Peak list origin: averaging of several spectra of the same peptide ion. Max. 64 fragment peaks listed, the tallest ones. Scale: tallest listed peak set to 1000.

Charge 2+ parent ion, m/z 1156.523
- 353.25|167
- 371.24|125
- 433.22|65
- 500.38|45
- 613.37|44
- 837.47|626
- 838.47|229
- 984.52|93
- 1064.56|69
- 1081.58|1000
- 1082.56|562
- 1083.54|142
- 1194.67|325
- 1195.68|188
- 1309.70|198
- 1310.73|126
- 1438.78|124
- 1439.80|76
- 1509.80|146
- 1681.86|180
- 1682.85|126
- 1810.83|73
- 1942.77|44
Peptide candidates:
#1 GVTIMEGDAEDLPFPTDSFDR: 99%
Modifications: none
Formula: C100H150N24O37S
Calculated monoisotopic mass: 2311.0314 Da
Bonds covered: 10 of 20
Order not fixed by the main ion series: G1-I4, G7-D8, P15-R21
Assignments:
353.25,b4-H2O
371.24,b4
613.37,b6-H2O
837.47,y7
838.47,y7 13C
984.52,y8
1064.56,y9-NH3
1081.58,y9
1082.56,y9 13C
1194.67,y10
1195.68,y10 13C
1309.70,y11
1310.73,y11 13C
1438.78,y12
1439.80,y12 13C
1509.80,y13
1681.86,y15
1682.85,y15 13C
1810.83,y16

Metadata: Sample organism: Zea mays. Fragmentation technique: HCD. MS2 resolution: low (0.5 m/z tolerance).